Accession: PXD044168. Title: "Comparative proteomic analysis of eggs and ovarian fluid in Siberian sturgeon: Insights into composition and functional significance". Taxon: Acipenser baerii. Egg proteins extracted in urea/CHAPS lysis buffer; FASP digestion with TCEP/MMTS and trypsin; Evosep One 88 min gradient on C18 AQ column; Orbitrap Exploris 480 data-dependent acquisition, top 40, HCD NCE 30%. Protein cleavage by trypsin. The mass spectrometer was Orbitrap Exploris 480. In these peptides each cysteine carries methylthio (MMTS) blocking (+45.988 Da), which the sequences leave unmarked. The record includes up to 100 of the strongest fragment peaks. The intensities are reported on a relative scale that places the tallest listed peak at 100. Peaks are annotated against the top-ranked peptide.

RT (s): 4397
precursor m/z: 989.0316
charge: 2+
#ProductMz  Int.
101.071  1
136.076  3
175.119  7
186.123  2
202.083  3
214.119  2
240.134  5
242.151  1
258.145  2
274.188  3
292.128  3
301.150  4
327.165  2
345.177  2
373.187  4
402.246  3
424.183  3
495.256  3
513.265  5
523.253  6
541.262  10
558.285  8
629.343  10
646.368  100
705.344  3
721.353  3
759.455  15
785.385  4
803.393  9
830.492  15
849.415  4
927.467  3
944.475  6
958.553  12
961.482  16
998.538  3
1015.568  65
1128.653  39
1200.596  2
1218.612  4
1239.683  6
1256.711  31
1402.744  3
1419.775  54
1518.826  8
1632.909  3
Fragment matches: y_5 = 646.368, y_9 = 1015.568, y_12 = 1419.775, y_10 = 1128.653, y_11 = 1256.711, y_6 = 759.455, y_7 = 830.492, y_8 = 958.553, b_6-NH3 = 541.262, y_5-NH3 = 629.343, b_6 = 558.285, y_1 = 175.119, b_9-H2O = 944.475, y_11-NH3 = 1239.683, b_3-H2O = 240.134, b_8 = 849.415, int. SNV = 301.150, b_12 = 1218.612, int. PFQ = 373.187, b_7 = 721.353, y_9-NH3 = 998.538, y_12-NH3 = 1402.744, y_3 = 402.246, immonium Y = 136.076, int. YQ = 292.128, int. SN = 202.083, y_2 = 274.188, b_12-H2O = 1200.596, b_4 = 345.177, int. NV-CO = 186.123, int. NV = 214.119, b_4-H2O = 327.165, b_3 = 258.145, immonium Q = 101.071, int. QL = 242.151
Best match: GSLSNVYQLGQAIPFQVR
Certainty: 99%
Other possibilities: n/a
PTMs: none; Formula: C89H141N25O26; Mass error: +0.3 ppm; Bond coverage: 13 of 17; Protein match: ZP domain-containing protein (AOXY_G25888, A0AAD8CWQ0); Precursor neutral mass: 1976.049 Da; Order not shown by the fragments: G1-L3, N5-V6, P14-F15